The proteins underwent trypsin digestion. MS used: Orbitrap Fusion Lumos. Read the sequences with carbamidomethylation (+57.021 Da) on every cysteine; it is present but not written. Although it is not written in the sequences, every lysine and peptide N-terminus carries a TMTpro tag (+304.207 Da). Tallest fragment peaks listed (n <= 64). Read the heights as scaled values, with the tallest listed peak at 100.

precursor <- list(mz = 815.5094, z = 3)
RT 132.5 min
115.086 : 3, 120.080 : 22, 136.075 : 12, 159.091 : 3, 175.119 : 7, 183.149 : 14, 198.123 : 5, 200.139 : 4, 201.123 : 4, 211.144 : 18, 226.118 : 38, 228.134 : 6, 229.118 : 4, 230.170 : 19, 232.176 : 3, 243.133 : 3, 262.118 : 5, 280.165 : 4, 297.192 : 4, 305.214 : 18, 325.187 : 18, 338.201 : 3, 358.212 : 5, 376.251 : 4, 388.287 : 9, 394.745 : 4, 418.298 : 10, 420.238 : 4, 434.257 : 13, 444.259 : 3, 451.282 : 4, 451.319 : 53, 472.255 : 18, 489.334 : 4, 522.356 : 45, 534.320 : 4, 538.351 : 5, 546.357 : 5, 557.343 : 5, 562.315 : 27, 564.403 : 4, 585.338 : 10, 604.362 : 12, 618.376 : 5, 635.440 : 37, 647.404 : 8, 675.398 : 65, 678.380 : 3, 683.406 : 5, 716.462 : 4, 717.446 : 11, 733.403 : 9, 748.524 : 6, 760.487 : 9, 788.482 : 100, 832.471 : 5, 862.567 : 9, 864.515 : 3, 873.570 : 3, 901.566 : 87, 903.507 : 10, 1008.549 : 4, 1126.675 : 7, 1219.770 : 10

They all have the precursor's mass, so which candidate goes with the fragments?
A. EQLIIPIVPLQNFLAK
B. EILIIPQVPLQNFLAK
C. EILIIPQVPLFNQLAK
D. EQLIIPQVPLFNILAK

D, peptide EQLIIPQVPLFNILAK. Match counts for b and y ions: 8 for A, 4 for B, 4 for C and 12 for D.

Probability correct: 0.99
Identified fragments: imm F at 120.080; int IP-CO at 183.149; int PQ-CO at 198.123; int QV-CO at 200.139; int IP at 211.144; int PQ at 226.118; int QV at 228.134; int FN at 262.118; cleaved tag at 305.214; int PQV at 325.187; int PLF at 358.212; b1 at 434.257; y1 at 451.319; int PLFN at 472.255; y2 at 522.356; a2 at 534.320; b2 at 562.315; int PLFNI at 585.338; y3 at 635.440; a3 at 647.404; b3 at 675.398; y4 at 748.524; a4 at 760.487; b4 at 788.482; y5 at 862.567; a5 at 873.570; b5 at 901.566; b7 at 1126.675; y8 at 1219.770